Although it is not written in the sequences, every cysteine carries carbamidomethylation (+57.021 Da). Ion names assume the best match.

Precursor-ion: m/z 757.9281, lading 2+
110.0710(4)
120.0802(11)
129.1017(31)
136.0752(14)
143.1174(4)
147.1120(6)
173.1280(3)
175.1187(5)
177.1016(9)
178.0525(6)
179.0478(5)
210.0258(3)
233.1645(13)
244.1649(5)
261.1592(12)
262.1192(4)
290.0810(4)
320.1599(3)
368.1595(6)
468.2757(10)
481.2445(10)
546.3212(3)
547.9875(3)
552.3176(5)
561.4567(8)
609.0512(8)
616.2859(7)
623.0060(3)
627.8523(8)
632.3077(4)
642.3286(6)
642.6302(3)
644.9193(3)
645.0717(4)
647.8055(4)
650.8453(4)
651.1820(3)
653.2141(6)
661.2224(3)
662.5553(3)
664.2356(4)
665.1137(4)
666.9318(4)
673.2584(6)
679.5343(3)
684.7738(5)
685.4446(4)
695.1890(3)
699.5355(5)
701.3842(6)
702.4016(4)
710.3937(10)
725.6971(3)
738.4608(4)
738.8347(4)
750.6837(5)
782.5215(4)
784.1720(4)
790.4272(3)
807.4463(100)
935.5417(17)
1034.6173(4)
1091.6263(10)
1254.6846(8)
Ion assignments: imm F at 120.0802 | imm Y at 136.0752 | y1+ at 175.1187 | a2+ at 233.1645 | b2+ at 261.1592 | int YGV at 320.1599 | int FYG at 368.1595 | y10++ at 468.2757 | b4+ at 481.2445 | y12++ at 546.3212 | y13++ at 627.8523 | y14++ at 701.3842 | y8+ at 710.3937 | y9-NH3+ at 790.4272 | y9+ at 807.4463 | y10+ at 935.5417 | y11+ at 1034.6173 | y12+ at 1091.6263 | y13+ at 1254.6846
Suggested sequence: LFYGVKPGPGVGAPR
Assignment confidence: confident
Elemental formula: C72H111N19O17 | Theoretical neutral mass: 1513.8405 Da | Explained intensity: 53% | Cleavages seen: 8 of 14 | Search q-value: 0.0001 | Protein match: Phostensin (Ppp1r18, Q8BQ30) | Observed mass: 1513.842 Da | Residues the ladder does not order: G8-P14

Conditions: In terms of species, the sample is from Mus musculus. The sample: material: keratinocytes; genotype: Cre-inducible TurboID-MAP3K1 transgenic. For digestion, trypsin was used. The measurements used Orbitrap Eclipse as the mass spectrometer and HCD for fragmentation.